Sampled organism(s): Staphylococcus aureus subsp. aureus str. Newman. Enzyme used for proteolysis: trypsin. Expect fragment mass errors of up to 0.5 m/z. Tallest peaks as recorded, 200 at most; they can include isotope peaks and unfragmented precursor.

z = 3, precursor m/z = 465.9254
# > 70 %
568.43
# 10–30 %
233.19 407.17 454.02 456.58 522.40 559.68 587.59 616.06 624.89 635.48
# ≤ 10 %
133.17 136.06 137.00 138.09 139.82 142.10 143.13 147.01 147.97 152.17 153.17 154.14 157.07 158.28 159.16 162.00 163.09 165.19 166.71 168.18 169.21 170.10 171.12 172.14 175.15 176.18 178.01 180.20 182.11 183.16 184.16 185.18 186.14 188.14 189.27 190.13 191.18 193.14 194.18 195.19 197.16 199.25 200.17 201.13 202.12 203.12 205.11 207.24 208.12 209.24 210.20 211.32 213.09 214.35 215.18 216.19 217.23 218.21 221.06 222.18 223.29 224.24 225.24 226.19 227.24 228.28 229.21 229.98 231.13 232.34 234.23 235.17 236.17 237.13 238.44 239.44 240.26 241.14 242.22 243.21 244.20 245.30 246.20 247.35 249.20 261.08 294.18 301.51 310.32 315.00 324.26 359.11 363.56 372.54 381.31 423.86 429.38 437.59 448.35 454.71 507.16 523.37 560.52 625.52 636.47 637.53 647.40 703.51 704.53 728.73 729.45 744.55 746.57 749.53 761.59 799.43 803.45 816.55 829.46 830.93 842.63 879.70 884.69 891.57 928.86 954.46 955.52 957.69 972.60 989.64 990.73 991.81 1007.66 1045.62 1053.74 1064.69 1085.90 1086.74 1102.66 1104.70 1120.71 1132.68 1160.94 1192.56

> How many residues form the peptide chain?
It contains 12 residues.

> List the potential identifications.
#1 FLKNGSNLDLFK [0.99]

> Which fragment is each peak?
233.19,a2
261.08,b2
294.18,y2
324.26,b6++
381.31,b7++
407.17,y3
522.40,y4
523.37,y4 isotope
559.68,y10-H2O++
568.43,y10++
616.06,y11-H2O++
624.89,y11++
635.48,y5
636.47,y5 isotope
647.40,b6
744.55,b7-NH3
749.53,y6
761.59,b7
1007.66,y9

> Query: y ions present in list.
y2, y3, y4, y5, y6, y9, y10 and y11.

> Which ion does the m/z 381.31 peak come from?
You are looking at b7++ at m/z 381.31, which corresponds to the first 7 residues (FLKNGSN), charge 2+.

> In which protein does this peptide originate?
Probable malate:quinone oxidoreductase 2 (mqo2, P65424), residues 327 to 338.

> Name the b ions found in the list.
b2, b6 and b7.